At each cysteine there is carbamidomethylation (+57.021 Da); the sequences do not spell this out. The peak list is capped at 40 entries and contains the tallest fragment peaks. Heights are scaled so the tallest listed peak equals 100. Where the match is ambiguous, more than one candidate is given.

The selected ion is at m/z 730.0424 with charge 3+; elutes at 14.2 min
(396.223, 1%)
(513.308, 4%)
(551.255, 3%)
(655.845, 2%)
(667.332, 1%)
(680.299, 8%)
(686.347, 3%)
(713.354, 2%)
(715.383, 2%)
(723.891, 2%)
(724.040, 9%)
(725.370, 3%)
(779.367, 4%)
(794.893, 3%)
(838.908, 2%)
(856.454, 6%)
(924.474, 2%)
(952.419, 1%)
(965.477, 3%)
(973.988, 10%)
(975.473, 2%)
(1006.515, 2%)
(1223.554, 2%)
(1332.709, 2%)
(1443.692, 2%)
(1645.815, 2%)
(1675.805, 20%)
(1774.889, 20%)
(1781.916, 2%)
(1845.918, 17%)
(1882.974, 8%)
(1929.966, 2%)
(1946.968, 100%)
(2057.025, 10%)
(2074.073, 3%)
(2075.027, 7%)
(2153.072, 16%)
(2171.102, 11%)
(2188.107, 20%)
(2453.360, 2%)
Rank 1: LQTAVSQQPNKDVVEQM[+15.9949]EK
How sure: 0.99
Modifications: oxidation on M17 | Precursor error: +9.7 ppm | Explained intensity: 81% | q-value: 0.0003 | Observed mass: 2187.105 Da
What each peak is: 1946.968: y17, 1675.805: y14, 1774.889: y15, 2188.107: prec, 1845.918: y16, 973.988: y17++, 2057.025: y18-H2O, 724.040: prec-H2O+++, 680.299: y5, 1882.974: y17-CH4SO, 2075.027: y18, 856.454: b8, 779.367: y6, 513.308: b5, 794.893: y13++, 965.477: y17-NH3++, 551.255: y4, 1781.916: y16-CH4SO, 1443.692: y12-NH3, 655.845: b12++

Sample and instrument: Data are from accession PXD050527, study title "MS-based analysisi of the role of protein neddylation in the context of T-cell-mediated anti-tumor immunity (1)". The sample was sourced from Mus musculus. Conditions of this sample: extract: SDS-PAGE lane, in-gel tryptic digest. Protease: trypsin. Which instrument? timsTOF Pro.